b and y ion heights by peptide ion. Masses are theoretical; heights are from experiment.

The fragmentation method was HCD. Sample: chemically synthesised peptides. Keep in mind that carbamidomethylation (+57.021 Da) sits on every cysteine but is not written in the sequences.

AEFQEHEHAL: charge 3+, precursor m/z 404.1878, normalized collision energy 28
[132.102:63] <y1>
[201.087:74] <b2>
[203.139:63] <y2>
[303.653:12] <y5++>
[340.198:100] <y3>
[368.175:10] <y6++>
[432.204:10] <y7++>
[469.241:42] <y4>
[504.712:14] <b8++>
[505.738:46] <y8++>
[570.259:9] <y9++>
[605.257:9] <b5>
[606.299:57] <y5>
[735.342:70] <y6>
[863.401:23] <y7>

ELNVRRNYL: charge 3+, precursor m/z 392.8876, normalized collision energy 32
[132.102:21] <y1>
[243.134:1] <b2>
[295.165:5] <y2>
[361.209:9] <y5++>
[410.743:28] <y6++>
[467.764:100] <y7++>
[523.281:1] <b8++>
[524.307:19] <y8++>
[565.309:5] <y4>

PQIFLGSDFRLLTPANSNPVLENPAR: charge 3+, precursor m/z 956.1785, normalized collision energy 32
[175.119:12] <y1>
[226.119:100] <b2>
[339.203:44] <b3>
[343.209:7] <y3>
[448.253:7] <y8++>
[457.252:13] <y4>
[486.271:18] <b4>
[581.306:2] <b10++>
[586.294:7] <y5>
[599.355:5] <b5>
[637.848:4] <b11++>
[656.377:2] <b6>
[689.857:7] <y13++>
[694.390:2] <b12++>
[699.378:13] <y6>
[740.381:2] <y14++>
[744.914:4] <b13++>
[798.447:5] <y7>
[858.436:2] <b8>
[895.500:36] <y8>
[931.516:4] <y17++>
[1005.050:33] <y18++>
[1009.543:5] <y9>
[1096.575:7] <y10>
[1106.079:4] <y20++>
[1134.590:41] <y21++>
[1191.132:23] <y22++>
[1210.617:8] <y11>
[1264.666:40] <y23++>
[1321.208:35] <y24++>
[1378.707:15] <y13>
[1385.238:3] <y25++>
[1479.755:4] <y14>
[1488.821:6] <b13>

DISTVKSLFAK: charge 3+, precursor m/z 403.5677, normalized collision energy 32
[147.113:100] <y1>
[183.113:30] <y3++>
[218.150:49] <y2>
[229.118:19] <b2>
[365.218:40] <y3>
[396.753:18] <y7++>
[447.276:13] <y8++>
[478.302:13] <y4>
[490.792:50] <y9++>
[565.334:64] <y5>
[693.429:57] <y6>
[792.498:36] <y7>

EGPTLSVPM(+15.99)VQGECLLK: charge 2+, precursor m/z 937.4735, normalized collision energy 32
[147.113:4] <y1>
[187.071:2] <b2>
[260.197:3] <y2>
[284.124:1] <b3>
[373.281:2] <y3>
[385.172:5] <b4>
[498.256:7] <b5>
[533.312:12] <y4>
[585.288:4] <b6>
[595.799:13] <y10++>
[645.333:1] <y11++>
[662.354:3] <y5>
[684.356:3] <b7>
[719.376:16] <y6>
[847.434:10] <y7>
[928.444:2] <b9>
[946.503:9] <y8>
[1093.538:2] <y9>
[1190.591:100] <y10>
[1289.659:11] <y11>
[1376.691:20] <y12>
[1489.775:2] <y13>

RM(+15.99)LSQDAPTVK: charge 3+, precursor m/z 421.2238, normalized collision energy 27
[147.113:12] <y1>
[152.576:3] <b2++>
[209.118:1] <b3++>
[222.644:19] <y4++>
[246.181:15] <y2>
[252.634:25] <b4++>
[258.163:3] <y5++>
[304.144:41] <b2>
[316.663:2] <b5++>
[347.229:12] <y3>
[374.176:10] <b6++>
[379.706:1] <y7++>
[409.695:1] <b7++>
[417.228:66] <b3>
[423.222:1] <y8++>
[444.282:100] <y4>
[504.260:45] <b4>
[515.319:41] <y5>
[630.346:85] <y6>
[632.318:13] <b5>
[747.345:43] <b6>
[758.404:17] <y7>
[818.383:5] <b7>
[845.436:3] <y8>

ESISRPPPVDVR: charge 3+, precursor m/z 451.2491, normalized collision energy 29
[175.119:8] <y1>
[195.111:1] <y3++>
[217.082:3] <b2>
[274.187:100] <y2>
[293.171:3] <y5++>
[335.680:2] <b6++>
[341.698:8] <y6++>
[384.206:1] <b7++>
[389.214:20] <y3>
[390.224:12] <y7++>
[468.275:8] <y8++>
[488.283:15] <y4>
[511.791:65] <y9++>
[568.333:24] <y10++>
[573.299:2] <b5>
[585.336:52] <y5>
[611.849:12] <y11++>
[682.388:12] <y6>
[779.441:14] <y7>

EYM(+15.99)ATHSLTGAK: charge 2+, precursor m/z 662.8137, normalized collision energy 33
[147.113:77] <y1>
[218.150:18] <y2>
[275.171:48] <y3>
[293.113:27] <b2>
[357.201:10] <y7++>
[376.219:51] <y4>
[407.725:20] <y8++>
[440.149:28] <b3>
[443.243:17] <y9++>
[489.303:22] <y5>
[516.761:90] <y10++>
[576.335:81] <y6>
[598.292:46] <y11++>
[713.394:98] <y7>
[749.292:8] <b6>
[814.442:80] <y8>
[885.479:100] <y9>
[1032.514:34] <y10>
[1178.515:11] <b11>

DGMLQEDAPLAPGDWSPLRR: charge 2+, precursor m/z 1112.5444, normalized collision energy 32
[175.119:11] <y1>
[304.096:7] <b3>
[634.349:2] <y11++>
[674.281:2] <b6>
[682.875:13] <y12++>
[718.394:100] <y13++>
[775.907:7] <y14++>
[814.468:36] <y6>
[860.345:7] <b8>
[904.458:4] <y16++>
[1026.520:2] <y18++>
[1055.031:55] <y19++>
[1070.482:4] <b10>
[1083.569:6] <y9>
[1141.519:6] <b11>
[1364.743:4] <y12>
[1410.621:4] <b14>
[1435.781:3] <y13>